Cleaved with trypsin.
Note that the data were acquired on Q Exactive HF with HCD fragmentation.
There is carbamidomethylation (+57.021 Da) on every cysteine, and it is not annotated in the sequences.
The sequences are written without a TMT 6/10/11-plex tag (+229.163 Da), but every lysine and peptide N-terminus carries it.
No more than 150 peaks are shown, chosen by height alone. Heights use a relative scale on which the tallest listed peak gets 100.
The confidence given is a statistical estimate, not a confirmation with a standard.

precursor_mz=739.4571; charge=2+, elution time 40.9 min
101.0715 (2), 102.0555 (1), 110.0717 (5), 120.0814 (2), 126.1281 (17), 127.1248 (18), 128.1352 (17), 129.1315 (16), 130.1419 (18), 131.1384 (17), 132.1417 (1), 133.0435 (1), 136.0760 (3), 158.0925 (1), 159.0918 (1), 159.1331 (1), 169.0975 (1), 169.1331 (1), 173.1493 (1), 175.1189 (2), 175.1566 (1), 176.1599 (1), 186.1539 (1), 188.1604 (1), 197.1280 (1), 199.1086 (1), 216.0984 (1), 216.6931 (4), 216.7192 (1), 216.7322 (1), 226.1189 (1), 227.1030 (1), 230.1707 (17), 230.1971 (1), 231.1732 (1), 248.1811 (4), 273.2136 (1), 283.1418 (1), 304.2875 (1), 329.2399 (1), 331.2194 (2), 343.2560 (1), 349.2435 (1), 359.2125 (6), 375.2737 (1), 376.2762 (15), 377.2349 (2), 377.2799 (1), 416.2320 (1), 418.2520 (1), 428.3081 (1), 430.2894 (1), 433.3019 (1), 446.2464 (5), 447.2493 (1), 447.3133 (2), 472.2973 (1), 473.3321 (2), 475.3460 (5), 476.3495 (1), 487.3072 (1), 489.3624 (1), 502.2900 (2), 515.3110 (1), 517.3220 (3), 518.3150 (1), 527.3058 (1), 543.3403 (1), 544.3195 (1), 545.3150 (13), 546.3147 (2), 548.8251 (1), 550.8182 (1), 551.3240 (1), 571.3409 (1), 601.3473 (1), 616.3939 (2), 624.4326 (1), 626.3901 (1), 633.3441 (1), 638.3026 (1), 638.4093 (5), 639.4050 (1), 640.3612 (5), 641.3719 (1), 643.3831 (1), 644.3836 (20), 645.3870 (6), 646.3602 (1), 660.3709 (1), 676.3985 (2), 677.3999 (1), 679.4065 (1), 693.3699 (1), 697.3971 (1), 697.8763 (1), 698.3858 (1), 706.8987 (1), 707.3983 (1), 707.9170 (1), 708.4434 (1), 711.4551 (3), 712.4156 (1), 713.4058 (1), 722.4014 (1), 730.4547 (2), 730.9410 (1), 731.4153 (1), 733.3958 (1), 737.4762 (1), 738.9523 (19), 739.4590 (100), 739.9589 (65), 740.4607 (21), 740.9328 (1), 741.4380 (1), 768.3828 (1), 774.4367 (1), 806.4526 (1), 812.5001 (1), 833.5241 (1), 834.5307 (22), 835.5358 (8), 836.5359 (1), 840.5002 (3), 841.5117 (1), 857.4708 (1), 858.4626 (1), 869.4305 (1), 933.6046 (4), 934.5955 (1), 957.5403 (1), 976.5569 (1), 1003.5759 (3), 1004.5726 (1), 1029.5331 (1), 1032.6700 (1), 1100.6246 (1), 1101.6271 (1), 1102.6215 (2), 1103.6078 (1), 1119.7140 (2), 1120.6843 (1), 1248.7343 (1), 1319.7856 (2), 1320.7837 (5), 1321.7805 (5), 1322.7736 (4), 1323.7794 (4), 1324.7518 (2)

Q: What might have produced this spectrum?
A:
* ESVVPVYVK 0.99

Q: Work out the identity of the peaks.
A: immonium E 102.06, reporter ion 126.13, reporter ion 127.12, reporter ion 128.14, reporter ion 129.13, reporter ion 130.14, reporter ion 131.14, reporter ion+i 132.14, immonium Y 136.08, internal VP-CO 169.13, internal VP 197.13, intact tag 230.17, intact tag+i 231.17, a1 331.22, b1 359.21, y1 376.28, y1+i 377.28, a2 418.25, b2 446.25, b2+i 447.25, y2 475.35, y2+i 476.35, a3 517.32, b3-H2O 527.31, b3 545.32, b3+i 546.31, y3 638.41, b4 644.38, b4+i 645.39, prec-H2O(2+) 730.45, prec-NH3(2+) 730.94, y4 737.48, prec(2+) 739.46, prec(2+)+i 739.96, prec(2+)+2i 740.46, y5 834.53, y5+i 835.54, y5+2i 836.54, b6 840.50, y6 933.60, b7 1003.58, b7+i 1004.57, y7 1032.67